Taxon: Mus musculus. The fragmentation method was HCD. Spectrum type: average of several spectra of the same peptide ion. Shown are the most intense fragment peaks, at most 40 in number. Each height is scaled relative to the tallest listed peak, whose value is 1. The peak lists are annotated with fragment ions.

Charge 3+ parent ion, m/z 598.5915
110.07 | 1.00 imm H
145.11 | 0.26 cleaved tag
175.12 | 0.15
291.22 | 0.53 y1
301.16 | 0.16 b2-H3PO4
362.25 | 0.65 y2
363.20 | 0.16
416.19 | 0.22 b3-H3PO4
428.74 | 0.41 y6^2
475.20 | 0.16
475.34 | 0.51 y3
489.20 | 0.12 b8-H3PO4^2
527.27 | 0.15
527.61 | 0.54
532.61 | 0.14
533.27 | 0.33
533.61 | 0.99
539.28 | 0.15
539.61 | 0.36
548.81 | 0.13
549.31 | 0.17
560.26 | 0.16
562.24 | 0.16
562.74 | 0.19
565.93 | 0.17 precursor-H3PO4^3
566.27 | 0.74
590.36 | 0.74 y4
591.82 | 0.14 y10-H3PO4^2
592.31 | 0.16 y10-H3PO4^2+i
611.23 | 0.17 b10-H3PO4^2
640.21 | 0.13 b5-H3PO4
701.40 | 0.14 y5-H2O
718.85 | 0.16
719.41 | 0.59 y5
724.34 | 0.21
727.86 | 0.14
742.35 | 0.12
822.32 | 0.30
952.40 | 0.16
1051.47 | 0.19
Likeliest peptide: [iTRAQ4plex]-SS[Phospho]DGS[Phospho]LSHEDLAK[iTRAQ4plex] (0.45); else [iTRAQ4plex]-S[Phospho]SDGS[Phospho]LSHEDLAK[iTRAQ4plex] (0.25); else [iTRAQ4plex]-SS[Phospho]DGSLS[Phospho]HEDLAK[iTRAQ4plex] (0.20); else [iTRAQ4plex]-S[Phospho]SDGSLS[Phospho]HEDLAK[iTRAQ4plex] (0.10)
These differ only in where the modification sits.